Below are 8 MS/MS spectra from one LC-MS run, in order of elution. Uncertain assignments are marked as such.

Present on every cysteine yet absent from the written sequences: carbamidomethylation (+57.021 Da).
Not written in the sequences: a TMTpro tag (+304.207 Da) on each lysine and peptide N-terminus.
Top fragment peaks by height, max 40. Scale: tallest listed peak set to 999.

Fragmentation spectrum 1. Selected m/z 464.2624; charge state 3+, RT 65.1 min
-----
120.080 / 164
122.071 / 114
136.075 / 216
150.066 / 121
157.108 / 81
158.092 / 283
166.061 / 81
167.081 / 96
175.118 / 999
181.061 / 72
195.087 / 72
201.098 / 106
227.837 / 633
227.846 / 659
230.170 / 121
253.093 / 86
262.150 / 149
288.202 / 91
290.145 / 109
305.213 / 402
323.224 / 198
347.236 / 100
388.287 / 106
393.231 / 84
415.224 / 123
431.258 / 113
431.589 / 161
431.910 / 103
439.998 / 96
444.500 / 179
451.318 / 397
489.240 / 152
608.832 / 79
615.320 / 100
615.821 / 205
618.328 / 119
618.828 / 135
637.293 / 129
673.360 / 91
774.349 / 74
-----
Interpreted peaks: y1-H2O 157.108, y1-NH3 158.092, y1 175.118, y2 290.145, tag ion 305.213, y4 489.240, b8++ 608.832, y6 673.360
Best candidate: RQEAIAQN[Deamidated]R (firm)
Molecular formula: C51[13C]7H100N18[15N]2O19

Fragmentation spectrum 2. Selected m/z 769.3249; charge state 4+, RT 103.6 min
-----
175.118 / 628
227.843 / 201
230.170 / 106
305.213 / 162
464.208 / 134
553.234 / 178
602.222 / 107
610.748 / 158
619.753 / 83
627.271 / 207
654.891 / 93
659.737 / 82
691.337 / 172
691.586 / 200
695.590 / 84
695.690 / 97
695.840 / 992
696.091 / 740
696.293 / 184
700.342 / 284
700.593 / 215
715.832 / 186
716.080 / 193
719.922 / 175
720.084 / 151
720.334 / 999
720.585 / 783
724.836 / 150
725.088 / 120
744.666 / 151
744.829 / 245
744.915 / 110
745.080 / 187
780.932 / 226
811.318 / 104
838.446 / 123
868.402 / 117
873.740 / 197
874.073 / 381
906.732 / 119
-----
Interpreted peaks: y1 175.118, tag ion 305.213, y4 464.208, y5 627.271, b6++ 654.891, y6-H3PO4 696.293, precursor-H3PO4++++ 744.829, precursor-H3PO4++++ M+1 745.080, b8++ 780.932, y7-H3PO4 811.318, b9++ 838.446
Best candidate: LKENTNHDDS[Phospho]S[Phospho]RDS[Phospho]YSSDR (fair)

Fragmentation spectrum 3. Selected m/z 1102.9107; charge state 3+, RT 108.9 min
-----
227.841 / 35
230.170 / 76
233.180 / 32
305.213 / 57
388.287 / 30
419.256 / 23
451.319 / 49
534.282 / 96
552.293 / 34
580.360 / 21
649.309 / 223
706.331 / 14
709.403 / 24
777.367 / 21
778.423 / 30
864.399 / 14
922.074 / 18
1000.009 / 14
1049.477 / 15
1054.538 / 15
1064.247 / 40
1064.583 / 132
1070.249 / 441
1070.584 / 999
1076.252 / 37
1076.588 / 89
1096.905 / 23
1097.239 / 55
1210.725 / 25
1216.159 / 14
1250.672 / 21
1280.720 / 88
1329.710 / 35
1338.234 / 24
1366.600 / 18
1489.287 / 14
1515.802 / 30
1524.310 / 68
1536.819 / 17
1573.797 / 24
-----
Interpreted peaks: tag ion 305.213, b1 419.256, y1 451.319, b2 534.282, y2 580.360, b3 649.309, b4 706.331, y3 709.403, b5 777.367, y4-H3PO4 778.423, b6 864.399, y8-H3PO4++ 922.074, b14++ 1000.009, b8 1049.477, precursor-H3PO4+++ 1070.249, y10-NH3++ 1070.584, precursor-H2O+++ 1096.905, precursor-NH3+++ 1097.239, y5-H3PO4 1210.725, b15++ 1216.159, b16-H3PO4++ 1250.672, y16-H3PO4++ 1280.720, y16++ 1329.710, y17-H3PO4++ 1338.234, b11 1366.600
Best candidate: NDN[Deamidated]GASGQTSESIKKS[Phospho]EEK (good)
Molecular formula: C111[13C]28H233N28[15N]8O52P

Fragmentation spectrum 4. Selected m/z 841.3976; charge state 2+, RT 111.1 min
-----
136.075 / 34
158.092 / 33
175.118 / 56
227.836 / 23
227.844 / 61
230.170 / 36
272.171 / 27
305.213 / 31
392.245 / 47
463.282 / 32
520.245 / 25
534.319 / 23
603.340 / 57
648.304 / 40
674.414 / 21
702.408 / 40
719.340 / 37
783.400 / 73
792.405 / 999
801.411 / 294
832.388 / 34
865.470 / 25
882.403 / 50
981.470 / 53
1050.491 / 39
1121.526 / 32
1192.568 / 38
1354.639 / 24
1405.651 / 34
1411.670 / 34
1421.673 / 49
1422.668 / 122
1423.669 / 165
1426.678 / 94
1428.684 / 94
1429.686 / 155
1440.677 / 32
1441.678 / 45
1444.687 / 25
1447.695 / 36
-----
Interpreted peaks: immonium Y 136.075, y1-NH3 158.092, y1 175.118, tag ion 305.213, b1 392.245, b2 463.282, y6 520.245, b3 534.319, b4-H3PO4 603.340, y8 648.304, b5-H3PO4 702.408, y9 719.340, precursor-H3PO4++ 792.405, precursor-H2O++ 832.388, b6-H3PO4 865.470, y10 882.403, y11 981.470, y12-H3PO4 1050.491, y13-H3PO4 1121.526, y14-H3PO4 1192.568
Best candidate: SAAS[Phospho]VYAGAGGSGSR (firm)
Molecular formula: C60[13C]7H110N19[15N]2O27P

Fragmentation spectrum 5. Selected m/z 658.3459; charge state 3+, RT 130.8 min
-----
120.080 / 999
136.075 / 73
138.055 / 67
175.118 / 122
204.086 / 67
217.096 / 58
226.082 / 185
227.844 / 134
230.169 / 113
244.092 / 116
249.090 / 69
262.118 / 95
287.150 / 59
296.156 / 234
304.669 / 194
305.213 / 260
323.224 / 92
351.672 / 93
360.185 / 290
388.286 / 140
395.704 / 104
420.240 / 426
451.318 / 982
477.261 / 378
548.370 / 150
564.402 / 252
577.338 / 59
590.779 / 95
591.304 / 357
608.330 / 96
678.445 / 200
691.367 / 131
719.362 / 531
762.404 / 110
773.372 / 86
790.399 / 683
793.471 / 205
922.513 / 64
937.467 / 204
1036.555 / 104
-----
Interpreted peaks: y1 175.118, y5-H2O++ 287.150, y5++ 296.156, tag ion 305.213, y6-NH3++ 351.672, y6++ 360.185, y7++ 395.704, y5 591.304, y6 719.362, y7-NH3 773.372, y7 790.399
Best candidate: VT[Phospho]ERLAQAQESSLR at M+1 (speculative)

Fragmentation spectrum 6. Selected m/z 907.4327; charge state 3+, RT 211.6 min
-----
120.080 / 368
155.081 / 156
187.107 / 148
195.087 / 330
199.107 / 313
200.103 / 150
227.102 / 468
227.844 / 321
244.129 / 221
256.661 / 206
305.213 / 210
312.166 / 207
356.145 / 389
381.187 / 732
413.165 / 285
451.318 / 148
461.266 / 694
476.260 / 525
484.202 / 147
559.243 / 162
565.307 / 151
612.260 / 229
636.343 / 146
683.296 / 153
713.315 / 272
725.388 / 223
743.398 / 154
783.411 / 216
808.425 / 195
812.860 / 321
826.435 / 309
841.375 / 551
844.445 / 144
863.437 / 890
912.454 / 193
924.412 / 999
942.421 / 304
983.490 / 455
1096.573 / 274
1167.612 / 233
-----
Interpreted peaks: immonium F 120.080, int. PG 155.081, y2 187.107, int. HG 195.087, int. TP 199.107, int. AQ 200.103, int. PE 227.102, y3 244.129, tag ion 305.213, int. PEE 356.145, y4 381.187, int. PEEG 413.165, b2-H3PO4 461.266, int. PEEGA 484.202, b2 559.243, y6 565.307, int. PEEGAQ 612.260, y7 636.343, b4 713.315, b5-H3PO4 743.398, y8 783.411, b5 841.375, b6-H3PO4 844.445, y9 912.454, b6-H2O 924.412, b6 942.421, y10 983.490, y11 1096.573, y12 1167.612
Best candidate: SS[Phospho]PGQTPEEGAQALAEFAALHGPA (good); alternatively S[Phospho]SPGQTPEEGAQALAEFAALHGPA (speculative)
The site of the modification is ambiguous.
Molecular formula: C109[13C]7H180N29[15N]2O42P

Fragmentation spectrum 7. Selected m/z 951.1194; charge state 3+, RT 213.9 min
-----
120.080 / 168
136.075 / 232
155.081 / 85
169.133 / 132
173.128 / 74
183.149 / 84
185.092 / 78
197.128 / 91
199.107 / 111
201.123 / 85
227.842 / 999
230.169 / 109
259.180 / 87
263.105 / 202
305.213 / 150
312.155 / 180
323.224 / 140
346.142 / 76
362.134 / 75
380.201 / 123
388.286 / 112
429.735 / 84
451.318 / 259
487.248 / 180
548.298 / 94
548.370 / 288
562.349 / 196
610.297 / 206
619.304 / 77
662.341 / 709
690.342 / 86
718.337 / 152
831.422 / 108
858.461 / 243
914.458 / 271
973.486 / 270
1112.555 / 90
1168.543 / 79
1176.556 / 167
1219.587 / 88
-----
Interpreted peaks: immonium Y 136.075, y2-CH4SO 199.107, y2 263.105, tag ion 305.213, int. PVD 312.155, y3-H3PO4 346.142, b2 548.298, b3 662.341, b5 858.461, b6 973.486, y11-H3PO4 1176.556, b8-H2O 1219.587
Best candidate: NENPVDYTVQIPPSTTYAIT[Phospho]PM[Oxidation] (fair)

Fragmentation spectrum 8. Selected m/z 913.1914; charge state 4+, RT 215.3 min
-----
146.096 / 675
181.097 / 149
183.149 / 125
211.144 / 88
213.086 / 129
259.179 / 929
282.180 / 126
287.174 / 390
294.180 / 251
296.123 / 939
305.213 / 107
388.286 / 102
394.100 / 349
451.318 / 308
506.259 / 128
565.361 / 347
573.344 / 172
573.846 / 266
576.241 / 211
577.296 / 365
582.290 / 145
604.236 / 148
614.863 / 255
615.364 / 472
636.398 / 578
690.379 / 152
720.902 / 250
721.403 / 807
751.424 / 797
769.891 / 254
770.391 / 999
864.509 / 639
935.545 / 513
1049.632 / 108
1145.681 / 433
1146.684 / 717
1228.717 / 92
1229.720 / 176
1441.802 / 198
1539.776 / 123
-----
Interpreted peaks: no ion series assigned
Best candidate: unidentified

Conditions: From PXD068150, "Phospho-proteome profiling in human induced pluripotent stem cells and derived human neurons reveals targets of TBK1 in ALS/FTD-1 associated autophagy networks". Sample source (organism): Homo sapiens. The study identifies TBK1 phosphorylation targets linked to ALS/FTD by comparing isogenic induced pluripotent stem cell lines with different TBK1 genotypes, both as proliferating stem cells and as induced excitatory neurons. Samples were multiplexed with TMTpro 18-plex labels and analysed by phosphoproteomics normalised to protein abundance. Protease for the digest: trypsin. Fragmentation = HCD.